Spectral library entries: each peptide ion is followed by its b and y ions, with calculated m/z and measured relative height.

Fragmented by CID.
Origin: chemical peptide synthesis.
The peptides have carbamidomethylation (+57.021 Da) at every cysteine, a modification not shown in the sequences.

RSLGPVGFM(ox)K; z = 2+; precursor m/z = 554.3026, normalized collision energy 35
[244.140, 5] <b2>
[256.153, 1] <b5^2>
[294.148, 44] <y2>
[299.157, 1] <y5^2>
[305.687, 1] <b6^2>
[334.198, 7] <b7^2>
[347.683, 1] <y6^2>
[357.224, 11] <b3>
[376.194, 4] <y7^2>
[407.732, 33] <b8^2>
[414.246, 12] <b4>
[432.736, 5] <y8^2>
[441.217, 25] <y3>
[481.250, 22] <b9^2>
[498.238, 54] <y4>
[511.299, 11] <b5>
[597.307, 4] <y5>
[610.367, 86] <b6>
[667.389, 40] <b7>
[694.359, 10] <y6>
[751.381, 20] <y7>
[814.457, 100] <b8>
[864.465, 8] <y8>
[951.497, 14] <y9>
[961.492, 60] <b9>

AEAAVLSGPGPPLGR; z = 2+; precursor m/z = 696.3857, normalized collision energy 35
[201.087, 1] <b2>
[232.140, 9] <y2>
[272.124, 8] <b3>
[343.161, 10] <b4>
[345.224, 2] <y3>
[442.230, 28] <b5>
[442.277, 28] <y4>
[475.775, 2] <y10^2>
[525.309, 3] <y11^2>
[539.330, 33] <y5>
[555.314, 37] <b6>
[560.827, 5] <y12^2>
[596.346, 19] <y13^2>
[596.352, 19] <y6>
[642.346, 49] <b7>
[693.404, 9] <y7>
[750.426, 100] <y8>
[796.420, 2] <b9>
[837.458, 85] <y9>
[853.441, 21] <b10>
[950.494, 74] <b11>
[950.542, 74] <y10>
[1047.547, 1] <b12>
[1049.610, 15] <y11>
[1120.647, 2] <y12>
[1160.631, 24] <b13>
[1191.684, 1] <y13>
[1217.652, 4] <b14>

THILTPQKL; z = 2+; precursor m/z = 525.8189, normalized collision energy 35
[233.145, 2] <b4^2>
[239.114, 77] <b2>
[243.158, 3] <y4^2>
[260.197, 15] <y2>
[332.195, 1] <b6^2>
[350.224, 1] <y6^2>
[352.198, 74] <b3>
[388.255, 2] <y3>
[396.224, 1] <b7^2>
[406.766, 1] <y7^2>
[460.272, 14] <b8^2>
[465.282, 26] <b4>
[475.295, 16] <y8^2>
[485.308, 46] <y4>
[566.330, 38] <b5>
[586.356, 35] <y5>
[663.382, 3] <b6>
[699.440, 66] <y6>
[791.441, 45] <b7>
[812.524, 100] <y7>
[919.536, 3] <b8>
[949.583, 1] <y8>

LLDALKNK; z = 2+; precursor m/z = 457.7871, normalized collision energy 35
[147.113, 5] <y1>
[227.175, 23] <b2>
[261.156, 10] <y2>
[287.190, 2] <y5^2>
[342.202, 15] <b3>
[344.703, 21] <y6^2>
[389.251, 8] <y3>
[401.245, 24] <y7^2>
[413.239, 10] <b4>
[502.335, 13] <y4>
[526.324, 5] <b5>
[573.372, 19] <y5>
[654.419, 6] <b6>
[688.399, 100] <y6>
[768.461, 6] <b7>
[801.483, 7] <y7>

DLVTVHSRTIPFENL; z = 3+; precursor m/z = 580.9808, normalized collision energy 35
[229.118, 8] <b2>
[246.145, 6] <y2>
[328.187, 3] <b3>
[333.184, 1] <b6^2>
[375.187, 1] <y3>
[429.234, 1] <b4>
[495.274, 1] <y8^2>
[505.275, 4] <b9^2>
[522.256, 2] <y4>
[528.303, 1] <b5>
[561.817, 47] <b10^2>
[607.320, 1] <y10^2>
[610.343, 3] <b11^2>
[619.309, 22] <y5>
[656.854, 2] <y11^2>
[665.362, 1] <b6>
[683.878, 20] <b12^2>
[707.378, 11] <y12^2>
[732.393, 1] <y6>
[748.399, 100] <b13^2>
[752.394, 1] <b7>
[756.912, 33] <y13^2>
[813.454, 1] <y14^2>
[833.440, 1] <y7>
[908.495, 1] <b8>
[989.541, 1] <y8>
[1122.627, 2] <b10>

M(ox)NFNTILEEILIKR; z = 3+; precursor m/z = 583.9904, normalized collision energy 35
[175.119, 8] <y1>
[262.086, 10] <b2>
[265.195, 2] <y4^2>
[303.214, 14] <y2>
[321.737, 5] <y5^2>
[386.258, 11] <y6^2>
[409.154, 9] <b3>
[416.298, 25] <y3>
[450.779, 19] <y7^2>
[507.321, 92] <y8^2>
[523.197, 2] <b4>
[529.382, 47] <y4>
[563.863, 20] <y9^2>
[614.387, 17] <y10^2>
[624.245, 1] <b5>
[642.466, 35] <y5>
[671.409, 50] <y11^2>
[737.329, 21] <b6>
[744.943, 100] <y12^2>
[771.509, 43] <y6>
[788.426, 4] <b13^2>
[801.964, 24] <y13^2>
[850.413, 1] <b7>
[900.551, 33] <y7>
[979.455, 1] <b8>
[1013.635, 11] <y8>
[1108.498, 2] <b9>
[1126.719, 1] <y9>
[1221.582, 1] <b10>
[1334.666, 1] <b11>

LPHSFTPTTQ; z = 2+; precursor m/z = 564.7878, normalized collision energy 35
[211.144, 1] <b2>
[248.124, 14] <y2>
[342.179, 1] <b6^2>
[348.203, 2] <b3>
[349.172, 1] <y3>
[390.706, 1] <b7^2>
[435.235, 1] <b4>
[446.225, 58] <y4>
[459.719, 1] <y8^2>
[491.753, 8] <b9^2>
[508.246, 2] <y9^2>
[547.272, 100] <y5>
[582.303, 10] <b5>
[683.351, 55] <b6>
[694.341, 1] <y6>
[780.404, 1] <b7>
[781.373, 2] <y7>
[881.452, 27] <b8>
[918.432, 1] <y8>
[982.499, 53] <b9>
[1015.484, 1] <y9>

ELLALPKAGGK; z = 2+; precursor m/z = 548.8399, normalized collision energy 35
[204.134, 1] <y2>
[230.648, 1] <y5^2>
[243.134, 18] <b2>
[261.156, 2] <y3>
[279.174, 2] <y6^2>
[332.193, 6] <y4>
[335.716, 5] <y7^2>
[356.218, 11] <b3>
[371.235, 7] <y8^2>
[383.247, 1] <b7^2>
[418.766, 1] <b8^2>
[427.255, 18] <b4>
[427.777, 55] <y9^2>
[447.276, 1] <b9^2>
[460.288, 3] <y5>
[484.319, 12] <y10^2>
[540.339, 84] <b5>
[557.341, 100] <y6>
[637.392, 1] <b6>
[670.425, 48] <y7>
[741.462, 60] <y8>
[765.487, 1] <b7>
[836.524, 2] <b8>
[854.546, 30] <y9>
[893.545, 1] <b9>
[950.567, 2] <b10>
[967.630, 1] <y10>

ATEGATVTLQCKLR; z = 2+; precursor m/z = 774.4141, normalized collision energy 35
[288.203, 8] <y2>
[302.135, 3] <b3>
[359.156, 1] <b4>
[416.298, 4] <y3>
[430.193, 4] <b5>
[459.763, 1] <y7^2>
[531.241, 4] <b6>
[559.821, 18] <y9^2>
[576.329, 22] <y4>
[595.340, 10] <y10^2>
[623.850, 48] <y11^2>
[630.309, 4] <b7>
[687.358, 6] <b13^2>
[688.372, 34] <y12^2>
[704.387, 36] <y5>
[731.357, 5] <b8>
[738.896, 18] <y13^2>
[817.471, 27] <y6>
[844.441, 1] <b9>
[918.519, 100] <y7>
[972.500, 3] <b10>
[1017.587, 46] <y8>
[1118.635, 45] <y9>
[1132.530, 1] <b11>
[1189.672, 7] <y10>
[1246.694, 12] <y11>
[1260.625, 2] <b12>
[1373.709, 6] <b13>
[1375.736, 4] <y12>

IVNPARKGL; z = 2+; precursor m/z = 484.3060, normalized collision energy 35
[189.123, 1] <y2>
[213.160, 17] <b2>
[237.163, 1] <y4^2>
[272.682, 1] <y5^2>
[317.218, 2] <y3>
[321.208, 15] <y6^2>
[326.200, 1] <b6^2>
[327.203, 13] <b3>
[378.230, 100] <y7^2>
[390.248, 1] <b7^2>
[418.759, 7] <b8^2>
[424.255, 1] <b4>
[427.764, 37] <y8^2>
[473.319, 2] <y4>
[495.293, 1] <b5>
[544.357, 3] <y5>
[641.409, 62] <y6>
[651.394, 2] <b6>
[755.452, 45] <y7>
[779.489, 1] <b7>
[836.510, 1] <b8>
[854.521, 2] <y8>

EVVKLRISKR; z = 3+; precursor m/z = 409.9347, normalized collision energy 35
[152.111, 1] <y2^2>
[175.119, 24] <y1>
[195.627, 1] <y3^2>
[229.118, 6] <b2>
[252.169, 1] <y4^2>
[285.186, 1] <b5^2>
[303.214, 1] <y2>
[328.187, 2] <b3>
[330.219, 13] <y5^2>
[386.761, 35] <y6^2>
[390.246, 4] <y3>
[419.779, 1] <b7^2>
[450.809, 35] <y7^2>
[456.282, 1] <b4>
[463.295, 1] <b8^2>
[500.343, 100] <y8^2>
[503.330, 4] <y4>
[527.343, 21] <b9^2>
[549.877, 3] <y9^2>
[569.366, 1] <b5>
[659.431, 1] <y5>
[838.551, 1] <b7>
[900.610, 1] <y7>
[925.583, 1] <b8>

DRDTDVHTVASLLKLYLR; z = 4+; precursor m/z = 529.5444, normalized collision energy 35
[175.119, 5] <y1>
[194.085, 1] <b3^2>
[226.137, 5] <y3^2>
[231.487, 1] <y5^3>
[269.181, 2] <y6^3>
[272.135, 3] <b2>
[280.460, 1] <b7^3>
[282.679, 2] <y4^2>
[288.203, 6] <y2>
[302.122, 1] <b5^2>
[314.142, 2] <b8^3>
[346.726, 6] <y5^2>
[347.165, 6] <b9^3>
[351.656, 1] <b6^2>
[359.566, 2] <y9^3>
[387.162, 6] <b3>
[392.589, 1] <y10^3>
[403.268, 3] <y6^2>
[420.186, 11] <b7^2>
[426.271, 2] <y11^3>
[437.549, 2] <b12^3>
[451.266, 18] <y3>
[459.810, 2] <y7^2>
[470.710, 8] <b8^2>
[475.244, 3] <b13^3>
[488.210, 6] <b4>
[503.326, 7] <y8^2>
[538.845, 8] <y9^2>
[543.323, 5] <y14^3>
[555.637, 9] <b15^3>
[555.762, 9] <b10^2>
[564.350, 34] <y4>
[588.379, 11] <y10^2>
[599.278, 11] <b11^2>
[603.237, 100] <b5>
[609.992, 4] <b16^3>
[615.347, 6] <y16^3>
[638.903, 62] <y11^2>
[655.820, 5] <b12^2>
[667.381, 5] <y17^3>
[692.445, 12] <y5>
[702.305, 14] <b6>
[707.432, 4] <y12^2>
[712.362, 9] <b13^2>
[776.410, 4] <b14^2>
[805.529, 3] <y6>
[814.480, 1] <y14^2>
[839.364, 1] <b7>
[914.484, 1] <b16^2>
[918.614, 1] <y7>
[922.517, 1] <y16^2>
[940.412, 1] <b8>
[1000.568, 1] <y17^2>
[1005.646, 1] <y8>
[1039.480, 1] <b9>
[1076.683, 1] <y9>
[1110.517, 1] <b10>
[1175.751, 1] <y10>
[1197.549, 1] <b11>
[1276.799, 1] <y11>
[1310.634, 1] <b12>
[1423.718, 1] <b13>